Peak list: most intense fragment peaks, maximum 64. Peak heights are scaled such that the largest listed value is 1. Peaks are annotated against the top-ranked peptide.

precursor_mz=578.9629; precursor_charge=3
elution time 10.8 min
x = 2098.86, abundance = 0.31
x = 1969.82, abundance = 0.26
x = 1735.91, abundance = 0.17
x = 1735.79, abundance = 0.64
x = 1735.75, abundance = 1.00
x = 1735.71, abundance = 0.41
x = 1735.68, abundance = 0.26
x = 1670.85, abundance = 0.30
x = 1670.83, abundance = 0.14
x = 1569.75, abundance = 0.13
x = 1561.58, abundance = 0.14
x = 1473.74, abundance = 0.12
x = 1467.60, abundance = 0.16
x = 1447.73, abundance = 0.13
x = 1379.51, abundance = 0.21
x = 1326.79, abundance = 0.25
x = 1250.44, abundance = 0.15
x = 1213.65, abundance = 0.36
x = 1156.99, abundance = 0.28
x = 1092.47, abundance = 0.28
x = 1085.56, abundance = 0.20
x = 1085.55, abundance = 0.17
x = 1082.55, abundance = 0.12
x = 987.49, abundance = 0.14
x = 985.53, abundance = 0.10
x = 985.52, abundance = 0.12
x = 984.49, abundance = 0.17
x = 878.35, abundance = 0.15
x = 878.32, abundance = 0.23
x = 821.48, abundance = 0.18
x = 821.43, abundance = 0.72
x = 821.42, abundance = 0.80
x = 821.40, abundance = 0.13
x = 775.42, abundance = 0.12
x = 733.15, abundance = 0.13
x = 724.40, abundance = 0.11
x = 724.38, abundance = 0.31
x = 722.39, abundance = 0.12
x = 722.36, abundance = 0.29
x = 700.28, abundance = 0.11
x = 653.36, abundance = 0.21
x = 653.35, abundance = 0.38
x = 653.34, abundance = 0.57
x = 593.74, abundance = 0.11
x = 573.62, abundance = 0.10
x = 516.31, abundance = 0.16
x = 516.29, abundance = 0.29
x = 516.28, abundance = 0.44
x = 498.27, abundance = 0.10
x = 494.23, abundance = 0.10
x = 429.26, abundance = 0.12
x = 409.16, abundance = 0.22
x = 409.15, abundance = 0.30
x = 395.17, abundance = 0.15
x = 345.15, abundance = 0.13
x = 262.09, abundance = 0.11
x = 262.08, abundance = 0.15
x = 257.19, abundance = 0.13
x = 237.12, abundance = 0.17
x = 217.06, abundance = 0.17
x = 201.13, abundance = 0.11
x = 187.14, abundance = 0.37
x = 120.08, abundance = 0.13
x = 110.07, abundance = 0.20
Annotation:
110.07,imm H
262.08,b_2
409.15,b_3
516.29,y_4
653.35,y_5
724.38,y_6
821.43,y_7
984.49,y_8
1082.55,b_9
1085.55,y_9
1213.65,y_10
Assignment: M[+15.9949]NFIKTYPAHQNRV (prob. 99%)
PTMs: oxidation on M1; Elemental formula: C77H119N23O21S; Calculated monoisotopic mass: 1733.8672 Da; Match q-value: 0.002; Species: Homo sapiens; Neutral mass: 1733.867 Da; Order not shown by the fragments: M1-N2, Q11-V14

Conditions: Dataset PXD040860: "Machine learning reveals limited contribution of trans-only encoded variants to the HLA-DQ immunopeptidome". In terms of species, the sample is from Homo sapiens. Enzyme: none (no digestion step). The data come from TripleTOF 5600.